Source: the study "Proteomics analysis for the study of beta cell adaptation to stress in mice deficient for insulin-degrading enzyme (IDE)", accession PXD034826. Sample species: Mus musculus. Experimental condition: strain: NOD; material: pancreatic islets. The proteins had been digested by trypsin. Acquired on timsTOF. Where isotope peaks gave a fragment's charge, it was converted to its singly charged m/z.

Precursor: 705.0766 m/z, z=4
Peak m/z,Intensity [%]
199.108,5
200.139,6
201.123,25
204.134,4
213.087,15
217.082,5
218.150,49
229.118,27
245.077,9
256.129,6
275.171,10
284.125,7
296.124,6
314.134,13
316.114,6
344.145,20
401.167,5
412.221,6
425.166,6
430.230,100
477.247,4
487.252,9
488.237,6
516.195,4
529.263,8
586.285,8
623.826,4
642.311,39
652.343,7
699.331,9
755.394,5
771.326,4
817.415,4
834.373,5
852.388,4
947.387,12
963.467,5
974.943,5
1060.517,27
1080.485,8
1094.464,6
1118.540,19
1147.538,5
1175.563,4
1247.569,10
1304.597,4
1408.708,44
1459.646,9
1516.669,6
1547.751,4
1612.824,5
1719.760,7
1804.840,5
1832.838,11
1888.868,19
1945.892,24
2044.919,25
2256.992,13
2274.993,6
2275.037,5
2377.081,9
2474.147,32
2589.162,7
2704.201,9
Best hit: IDDPTDSKPED(cam)WDKPEHIPDPDAK (confidence 20%); alternatively IDDPTDSKPEDWD(cam)KPEHIPDPDAK (confidence 15%); alternatively IDDPTD(cam)SKPEDWDKPEHIPDPDAK (confidence 10%); alternatively IDDPTDSKPEDWDKPEH(cam)IPDPDAK (confidence 5%)
The doubt is over which residue is modified.
Observed mass: 2816.277 Da
Ion assignments for the leading candidate:
430.230 y4
218.150 y2
642.311 y6
2474.147 y21
229.118 b2
201.123 a2
1945.892 y16
344.145 b3
1118.540 y10
213.087 int DP
314.134 int DPT
2377.081 y20
2704.201 y23
529.263 int PTDSK
1080.485 b10-H2O
2589.162 y22
284.125 int PDA
425.166 int PDPD
412.221 y4-H2O
296.124 int DPT-H2O
200.139 y2-H2O
199.108 int PT
755.394 y7
401.167 int PTDS
217.082 int TD
623.826 y11++
477.247 int PEHI
1547.751 y13